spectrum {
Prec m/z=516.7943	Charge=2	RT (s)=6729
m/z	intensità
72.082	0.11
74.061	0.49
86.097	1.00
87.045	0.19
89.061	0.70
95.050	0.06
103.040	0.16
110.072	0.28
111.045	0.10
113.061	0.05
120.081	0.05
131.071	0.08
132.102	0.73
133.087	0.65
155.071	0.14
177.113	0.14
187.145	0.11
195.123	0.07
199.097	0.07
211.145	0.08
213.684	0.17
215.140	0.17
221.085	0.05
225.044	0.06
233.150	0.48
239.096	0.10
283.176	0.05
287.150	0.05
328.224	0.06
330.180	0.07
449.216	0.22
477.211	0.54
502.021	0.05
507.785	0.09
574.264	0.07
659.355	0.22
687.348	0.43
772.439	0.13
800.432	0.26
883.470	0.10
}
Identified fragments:
y1 +L 132.102
y2 +T 233.150
b4 477.211
b5 +P 574.264
b6 +L 687.348
b7 +L 800.432
y2-H2O 215.140
y3-H2O 328.224
b8-H2O 883.470
a4 449.216
a6 659.355
a7 772.439
p-H2O++ 507.785
int. PL 211.145
V immonium 72.082
T immonium 74.061
L/I immonium 86.097
H immonium 110.072
Call: (-17.03)-QEVHPLLTL
Conf.: 99%
Monoisotopic mass: 1031.5651 Da | Matched intensity: 63% | Cleavages seen: 5 of 8 | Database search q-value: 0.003 | From protein: MAU2 chromatid cohesion factor homolog (MAU2, Q9Y6X3) | Residues: 202-210 | Species: Homo sapiens | Neutral mass: 1031.574 Da

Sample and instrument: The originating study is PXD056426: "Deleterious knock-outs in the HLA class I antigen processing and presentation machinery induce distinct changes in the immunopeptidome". The sample is from Homo sapiens. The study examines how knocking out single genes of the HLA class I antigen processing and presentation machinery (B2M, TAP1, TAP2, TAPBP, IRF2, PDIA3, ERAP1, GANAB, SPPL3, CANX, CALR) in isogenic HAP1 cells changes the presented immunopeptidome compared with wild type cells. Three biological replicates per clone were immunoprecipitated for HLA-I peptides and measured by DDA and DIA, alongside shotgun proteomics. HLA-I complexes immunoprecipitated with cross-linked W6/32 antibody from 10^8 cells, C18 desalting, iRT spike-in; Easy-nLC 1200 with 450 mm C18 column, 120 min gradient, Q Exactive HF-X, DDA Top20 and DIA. Conditions of this sample: strain: HAP1; material: cultured cells; extract: HLA class I immunopeptides (W6/32 immunoprecipitation). Note that the peptides were measured with no protease digestion. Fragmentation: HCD.